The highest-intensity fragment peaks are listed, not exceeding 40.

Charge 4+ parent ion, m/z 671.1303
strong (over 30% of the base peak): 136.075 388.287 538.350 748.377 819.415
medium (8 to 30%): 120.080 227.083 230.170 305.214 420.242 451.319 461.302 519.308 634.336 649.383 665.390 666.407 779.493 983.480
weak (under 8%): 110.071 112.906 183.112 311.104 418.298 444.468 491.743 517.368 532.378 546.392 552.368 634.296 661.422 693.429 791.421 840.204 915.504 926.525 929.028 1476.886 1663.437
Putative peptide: (tmtpro)-DVDNAYM(ox)IK(tmtpro)VELQSK(tmtpro) (very strong)
Precursor mass error: -0.2 ppm; Bond coverage: 9 of 14; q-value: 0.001; Measured neutral mass: 2680.492 Da
Identified fragments: 136.075 [Y immonium], 305.214 [intact tag], 311.104 [internal-YM(ox)], 420.242 [b1], 451.319 [y1], 519.308 [b2], 532.378 [internal-K(tmtpro)V], 538.350 [y2], 546.392 [internal-IK(tmtpro)], 634.336 [b3], 649.383 [y3-NH3], 661.422 [internal-K(tmtpro)VE], 666.407 [y3], 693.429 [internal-M(ox)IK(tmtpro)], 748.377 [b4], 779.493 [y4], 791.421 [a5], 819.415 [b5]

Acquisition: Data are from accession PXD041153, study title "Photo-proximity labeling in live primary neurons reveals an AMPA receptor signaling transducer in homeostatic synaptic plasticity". This one is from Rattus norvegicus. Sample conditions: material: primary neurons. Proteolysis: trypsin. The instrument used was Orbitrap Exploris 480. Fragments with a clear isotope pattern were recalculated as singly charged ions.